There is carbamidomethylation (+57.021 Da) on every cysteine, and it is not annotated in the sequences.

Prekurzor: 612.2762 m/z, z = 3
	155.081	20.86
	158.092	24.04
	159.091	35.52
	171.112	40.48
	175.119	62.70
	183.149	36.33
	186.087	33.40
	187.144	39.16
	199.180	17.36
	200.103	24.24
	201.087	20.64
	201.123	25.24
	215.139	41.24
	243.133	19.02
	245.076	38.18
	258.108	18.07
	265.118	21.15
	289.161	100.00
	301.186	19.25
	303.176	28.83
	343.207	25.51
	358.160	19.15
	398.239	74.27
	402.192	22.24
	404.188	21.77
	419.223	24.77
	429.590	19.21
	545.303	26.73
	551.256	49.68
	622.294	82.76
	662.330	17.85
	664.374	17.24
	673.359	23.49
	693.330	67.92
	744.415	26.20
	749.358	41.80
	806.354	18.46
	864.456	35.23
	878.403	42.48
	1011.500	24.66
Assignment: AGYCFGSTLGQAAFDNR
How sure: good
Could also be: none found
Formula: C79H115N23O26S
Error: -2.0 ppm
Backbone bonds with an ion: 7 of 16
Measured neutral mass: 1833.807 Da
Residues whose order the peaks leave open: A1-L9, G10-Q11
Ion assignments: 175.12 [y1]; 289.16 [y2]; 404.19 [y3]; 551.26 [y4]; 622.29 [y5]; 693.33 [y6]; 878.40 [y8]; 158.09 [y1-NH3]; 402.19 [y7-H2O++]

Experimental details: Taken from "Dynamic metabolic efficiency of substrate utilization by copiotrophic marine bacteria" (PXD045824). Species in the dataset: Alteromonas macleodii and Ruegeria pomeroyi DSS-3. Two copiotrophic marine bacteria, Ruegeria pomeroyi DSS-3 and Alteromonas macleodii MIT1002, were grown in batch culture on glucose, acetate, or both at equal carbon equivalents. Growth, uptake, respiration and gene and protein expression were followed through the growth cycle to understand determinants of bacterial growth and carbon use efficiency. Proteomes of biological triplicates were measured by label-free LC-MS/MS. Conditions of this sample: strain: DSS-3; material: cells; medium: acetate. The digestion used trypsin. Mass spectrometer used: Orbitrap Fusion.